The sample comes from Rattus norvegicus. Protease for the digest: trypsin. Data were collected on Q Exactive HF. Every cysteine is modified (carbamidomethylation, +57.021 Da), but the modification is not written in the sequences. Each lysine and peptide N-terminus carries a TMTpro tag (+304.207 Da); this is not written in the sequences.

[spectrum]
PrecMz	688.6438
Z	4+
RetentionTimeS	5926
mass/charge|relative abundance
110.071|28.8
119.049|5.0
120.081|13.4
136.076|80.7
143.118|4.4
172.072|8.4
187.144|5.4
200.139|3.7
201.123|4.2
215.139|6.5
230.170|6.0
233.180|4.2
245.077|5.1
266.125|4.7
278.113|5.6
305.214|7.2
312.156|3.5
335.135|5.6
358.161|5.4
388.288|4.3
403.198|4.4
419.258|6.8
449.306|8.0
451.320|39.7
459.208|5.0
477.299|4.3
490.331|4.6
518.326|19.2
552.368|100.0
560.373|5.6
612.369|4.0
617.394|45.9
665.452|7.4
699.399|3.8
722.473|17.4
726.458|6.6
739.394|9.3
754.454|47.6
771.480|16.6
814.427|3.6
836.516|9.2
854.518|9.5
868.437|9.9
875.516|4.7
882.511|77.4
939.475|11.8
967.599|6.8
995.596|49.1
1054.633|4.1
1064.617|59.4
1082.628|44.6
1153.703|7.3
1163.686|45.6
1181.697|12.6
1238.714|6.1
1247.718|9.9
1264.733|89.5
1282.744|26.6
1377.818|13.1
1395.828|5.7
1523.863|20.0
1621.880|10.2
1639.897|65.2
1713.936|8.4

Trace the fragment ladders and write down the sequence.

The precursor's neutral mass is 2750.546 Da, given m/z 688.6438 and charge 4+.

y ions read from the C-terminal end; the starting point is water plus a proton (19.018):
y1 451.320: +432.302 = K(+304.21)
y2 552.368: +101.048 = T
y3 665.452: +113.084 = L/I
y4 722.473: +57.021 = G
y5 836.516: +114.043 = N
MH+ minus the last y ion: 1915.04 = a gap, left open

From the N-terminus, the b series, with one proton (1.007) as its origin:
b1 419.258: +418.251 = N with the terminal +304.21
b2 518.326: +99.068 = V
b3 617.394: +99.068 = V
b4 754.454: +137.060 = H
b5 882.511: +128.057 = Q
b6 995.596: +113.085 = L/I
b7 1082.628: +87.032 = S
b8 1181.697: +99.069 = V
b9 1282.744: +101.047 = T
b10 1395.828: +113.084 = L/I
b12 1639.897: +244.069 = a mass that would fit D + E, or M(+15.99) + P

Across the two ladders, b 1639.897 to the complement of y 836.516: 276.15 = a mass that would fit L/I + Y

So far the sequence reads NVVHQLSVTL[244.069 Da][276.15 Da]NGLTK, with masses in place of the unread parts. Each L may be isoleucine.

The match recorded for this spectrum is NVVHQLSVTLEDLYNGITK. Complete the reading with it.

244.069 = ED (calculated 244.070)
276.15 = LY (calculated 276.147)
Total: 2750.546 Da calculated, 2750.546 Da from the precursor.

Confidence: 99%
Assignments: 451.320 [y1]; 552.368 [y2]; 665.452 [y3]; 722.473 [y4]; 836.516 [y5]; 419.258 [b1]; 518.326 [b2]; 617.394 [b3]; 754.454 [b4]; 882.511 [b5]; 995.596 [b6]; 1082.628 [b7]; 1181.697 [b8]; 1282.744 [b9]; 1395.828 [b10]; 1639.897 [b12]; 1064.617 [b7-H2O]; 1163.686 [b8-H2O]; 1264.733 [b9-H2O]; 1377.818 [b10-H2O]; 1621.880 [b12-H2O]; 490.331 [a2]; 726.458 [a4]; 854.518 [a5]; 967.599 [a6]; 1054.633 [a7]; 1153.703 [a8]; 172.072 [internal NG]; 187.144 [internal TL-CO]; 201.123 [internal LS]; 215.139 [internal TL]; 245.077 [internal ED]; 266.125 [internal HQ]; 278.113 [internal YN]; 335.135 [internal YNG]; 358.161 [internal LED]; 459.208 [internal TLED]; 110.071 [H immonium]; 136.076 [Y immonium]; 305.214 [tag ion]